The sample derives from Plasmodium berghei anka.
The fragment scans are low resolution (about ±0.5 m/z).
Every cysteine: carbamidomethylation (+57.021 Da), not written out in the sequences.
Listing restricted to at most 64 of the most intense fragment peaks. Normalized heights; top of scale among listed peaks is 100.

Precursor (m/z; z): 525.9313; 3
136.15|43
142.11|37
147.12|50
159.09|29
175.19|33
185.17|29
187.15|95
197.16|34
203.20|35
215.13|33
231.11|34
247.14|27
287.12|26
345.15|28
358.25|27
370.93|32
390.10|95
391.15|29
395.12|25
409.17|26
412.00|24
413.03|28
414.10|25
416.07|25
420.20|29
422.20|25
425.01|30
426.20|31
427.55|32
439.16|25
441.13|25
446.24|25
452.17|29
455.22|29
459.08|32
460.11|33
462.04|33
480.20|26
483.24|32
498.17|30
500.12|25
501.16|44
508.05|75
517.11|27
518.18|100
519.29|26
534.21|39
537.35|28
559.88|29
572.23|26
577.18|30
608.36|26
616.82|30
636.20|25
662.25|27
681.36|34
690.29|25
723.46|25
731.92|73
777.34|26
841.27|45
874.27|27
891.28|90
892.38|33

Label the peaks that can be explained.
{"y1": 147.12, "y3": 420.20, "y4": 534.21, "y5": 662.25, "y6": 777.34, "y7": 891.28, "y7^2+": 446.24, "y9^2+": 559.88, "y10^2+": 616.82, "y11^2+": 681.36, "y12^2+": 731.92, "b2": 215.13, "b5": 572.23, "b4-NH3": 441.13, "a2": 187.15, "y7 isotope": 892.38}

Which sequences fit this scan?
1. ITENNINDKNCLK	high, 99%